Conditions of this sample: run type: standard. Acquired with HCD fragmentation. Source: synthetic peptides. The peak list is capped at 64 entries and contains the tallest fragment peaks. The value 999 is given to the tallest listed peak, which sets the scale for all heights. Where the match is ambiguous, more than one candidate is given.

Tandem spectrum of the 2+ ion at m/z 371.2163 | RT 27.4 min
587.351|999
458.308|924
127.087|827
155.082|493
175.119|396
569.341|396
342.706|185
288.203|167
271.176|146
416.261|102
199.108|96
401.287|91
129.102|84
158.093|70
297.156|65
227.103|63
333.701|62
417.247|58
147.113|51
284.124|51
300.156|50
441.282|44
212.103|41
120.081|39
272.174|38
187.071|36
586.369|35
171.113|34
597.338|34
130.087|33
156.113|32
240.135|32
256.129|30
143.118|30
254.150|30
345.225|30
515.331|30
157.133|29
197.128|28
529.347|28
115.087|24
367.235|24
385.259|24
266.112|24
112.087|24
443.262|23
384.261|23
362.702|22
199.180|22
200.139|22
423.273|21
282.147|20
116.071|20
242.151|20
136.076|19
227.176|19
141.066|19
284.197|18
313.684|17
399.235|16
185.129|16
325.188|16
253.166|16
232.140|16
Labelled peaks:
  175.12 y1 +R
  288.20 y2 +L
  401.29 y3 +L
  458.31 y4 +G
  587.35 y5 +E
  342.71 y6++ +P
  155.08 b2 +GP
  284.12 b3 +E
  158.09 y1-NH3
  271.18 y2-NH3
  384.26 y3-NH3
  441.28 y4-NH3
  569.34 y5-H2O
  333.70 y6-H2O++
  266.11 b3-H2O
  127.09 a2
  256.13 a3
  362.70 precursor-NH3++
  143.12 int. GL-CO
  171.11 int. GL
  187.07 int. EG
  199.11 int. PE-CO
  199.18 int. LL-CO
  227.10 int. PE
  227.18 int. LL
  282.15 int. EGL-H2O
  284.20 int. GLL
  300.16 int. EGL
  112.09 imm R-NH3
Interpretation: GPEGLLR (99%)
Elemental formula: C32H56N10O10; Explained intensity: 83%; Bond coverage: 6 of 6